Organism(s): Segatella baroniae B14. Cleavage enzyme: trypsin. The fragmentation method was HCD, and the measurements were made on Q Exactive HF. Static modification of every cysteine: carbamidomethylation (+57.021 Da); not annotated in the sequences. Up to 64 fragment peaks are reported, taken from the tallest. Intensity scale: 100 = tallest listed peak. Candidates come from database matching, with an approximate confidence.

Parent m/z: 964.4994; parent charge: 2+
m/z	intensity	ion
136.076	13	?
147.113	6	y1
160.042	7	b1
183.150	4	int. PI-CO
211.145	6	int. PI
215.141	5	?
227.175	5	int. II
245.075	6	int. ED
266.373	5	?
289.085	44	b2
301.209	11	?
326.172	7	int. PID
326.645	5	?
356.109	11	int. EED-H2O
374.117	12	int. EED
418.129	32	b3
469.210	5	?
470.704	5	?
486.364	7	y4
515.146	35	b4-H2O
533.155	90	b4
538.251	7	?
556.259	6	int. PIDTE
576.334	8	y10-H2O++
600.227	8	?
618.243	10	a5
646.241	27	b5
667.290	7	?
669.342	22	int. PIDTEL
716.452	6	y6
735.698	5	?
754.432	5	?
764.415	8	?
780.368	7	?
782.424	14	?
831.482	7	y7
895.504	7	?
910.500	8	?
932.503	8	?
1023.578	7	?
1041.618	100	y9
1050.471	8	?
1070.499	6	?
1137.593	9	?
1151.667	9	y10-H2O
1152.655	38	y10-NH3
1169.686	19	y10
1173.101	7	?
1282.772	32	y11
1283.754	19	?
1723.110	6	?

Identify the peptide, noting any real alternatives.
- (+27.99)-MEEDIIQPIDTELLLK, probability 90%

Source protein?
Hemolysin (PBR_2364, D8DU89), residues 1 to 16.

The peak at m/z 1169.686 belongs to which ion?
Ion: y10. m/z: 1169.686. Corresponds to the last 10 residues (QPIDTELLLK), charge 1+.

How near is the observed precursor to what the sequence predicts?
The m/z should be 964.5003 in theory, so the error is -0.9 ppm.